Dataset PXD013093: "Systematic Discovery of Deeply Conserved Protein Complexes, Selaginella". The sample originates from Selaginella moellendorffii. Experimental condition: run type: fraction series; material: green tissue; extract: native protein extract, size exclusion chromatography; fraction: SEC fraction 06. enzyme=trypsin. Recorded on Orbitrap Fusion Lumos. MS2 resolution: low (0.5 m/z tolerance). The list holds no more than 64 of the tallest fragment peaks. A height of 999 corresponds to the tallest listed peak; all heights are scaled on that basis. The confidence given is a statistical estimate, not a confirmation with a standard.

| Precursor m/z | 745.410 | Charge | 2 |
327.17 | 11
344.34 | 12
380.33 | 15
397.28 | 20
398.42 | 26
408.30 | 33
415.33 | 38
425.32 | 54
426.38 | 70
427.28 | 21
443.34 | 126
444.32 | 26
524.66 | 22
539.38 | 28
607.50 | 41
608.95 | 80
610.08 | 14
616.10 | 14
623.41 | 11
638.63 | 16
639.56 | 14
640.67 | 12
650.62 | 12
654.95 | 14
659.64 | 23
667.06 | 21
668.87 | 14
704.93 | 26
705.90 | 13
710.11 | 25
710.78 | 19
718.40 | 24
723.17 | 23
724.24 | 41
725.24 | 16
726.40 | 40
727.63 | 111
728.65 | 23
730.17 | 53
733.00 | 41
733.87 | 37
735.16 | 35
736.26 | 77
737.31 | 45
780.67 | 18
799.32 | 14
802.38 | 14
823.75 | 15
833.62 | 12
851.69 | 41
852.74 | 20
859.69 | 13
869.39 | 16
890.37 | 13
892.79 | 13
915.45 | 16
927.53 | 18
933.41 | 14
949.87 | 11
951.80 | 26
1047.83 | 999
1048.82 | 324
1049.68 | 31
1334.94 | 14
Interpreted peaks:
y5: 539.38
y8 +ALQ: 851.69
y10 +PV: 1047.83
y10 2+: 524.66
y13 2+ +NGV: 659.64
y14 2+ +T: 710.11
b5: 443.34
b10: 951.80
b5-H2O: 425.32
a5: 415.33
b5 13C: 444.32
y8 13C: 852.74
y10 13C: 1048.82
Possible peptides: {"ATNGVPVALQGQVVH": "99%"}
PTMs: none | Formula: C65H108N20O20 | Theoretical neutral mass: 1488.8049 Da | Intensity explained: 57% | Cleavages seen: 5 of 14 | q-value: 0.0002 | Order not shown by the fragments: N3-V5, P6-V7, A8-Q10, G11-H15